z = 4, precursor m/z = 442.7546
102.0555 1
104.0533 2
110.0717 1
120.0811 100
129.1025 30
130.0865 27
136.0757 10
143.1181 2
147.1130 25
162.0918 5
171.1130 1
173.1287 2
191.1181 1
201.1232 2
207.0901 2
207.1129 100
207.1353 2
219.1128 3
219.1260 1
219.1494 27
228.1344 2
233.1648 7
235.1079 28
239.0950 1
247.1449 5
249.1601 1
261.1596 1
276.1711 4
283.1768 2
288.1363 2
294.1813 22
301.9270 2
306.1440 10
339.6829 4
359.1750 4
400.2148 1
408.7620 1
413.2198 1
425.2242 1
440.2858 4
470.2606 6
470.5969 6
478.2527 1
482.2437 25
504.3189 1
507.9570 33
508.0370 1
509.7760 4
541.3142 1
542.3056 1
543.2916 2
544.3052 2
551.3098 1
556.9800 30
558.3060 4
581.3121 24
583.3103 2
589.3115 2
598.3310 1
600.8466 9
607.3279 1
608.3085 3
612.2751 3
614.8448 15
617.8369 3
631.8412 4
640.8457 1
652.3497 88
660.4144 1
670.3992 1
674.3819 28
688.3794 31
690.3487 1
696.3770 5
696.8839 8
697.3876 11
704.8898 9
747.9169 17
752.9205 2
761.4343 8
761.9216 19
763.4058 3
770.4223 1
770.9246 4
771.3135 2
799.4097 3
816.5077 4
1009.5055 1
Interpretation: VFLGRDTYGVRPLFK
Chance of being right: 99%
Also possible: -
Modifications: none; Precursor error: +3.5 ppm; Bond coverage: 11 of 14; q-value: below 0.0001; Source protein: Asparagine synthetase [glutamine-hydrolyzing] (Asns, Q61024); Organism: Mus musculus
Annotated peaks: 120.0811 [imm F], 129.1025 [y(1)-H2O+], 130.0865 [y(1)-NH3+], 136.0757 [imm Y], 147.1130 [y(1)+], 219.1494 [a(2)+], 247.1449 [b(2)+], 276.1711 [y(2)-H2O+], 294.1813 [y(2)+], 408.7620 [y(7)++], 470.2606 [y(12)+++], 470.5969 [y(12)+++ iso1], 504.3189 [y(4)+], 507.9570 [y(13)+++], 556.9800 [y(14)+++], 598.3310 [y(10)++], 660.4144 [y(5)+], 688.3794 [b(6)+], 696.3770 [y(12)-NH3++], 696.8839 [y(12)-NH3++ iso1], 697.3876 [y(12)-NH3++ iso2], 704.8898 [y(12)++], 752.9205 [y(13)-NH3++], 761.4343 [y(13)++], 816.5077 [y(7)+], 1009.5055 [b(9)+]
Likely co-fragmented peptide: SFAVGMFK, charge 2, m/z 443.73; its peaks: 235.1079 [b(2)+], 306.1440 [b(3)+], 425.2242 [y(3)+], 482.2437 [y(4)+], 581.3121 [y(5)+], 652.3497 [y(6)+]

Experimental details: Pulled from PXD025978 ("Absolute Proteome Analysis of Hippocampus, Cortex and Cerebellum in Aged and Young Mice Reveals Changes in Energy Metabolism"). The sample was sourced from Mus musculus. Sample details: strain: C57BL/10J; extract: SDS lysate, MED FASP LysC and trypsin digest. The proteins were cleaved with trypsin. Instrument used: Q Exactive HF. Fragmentation used: HCD.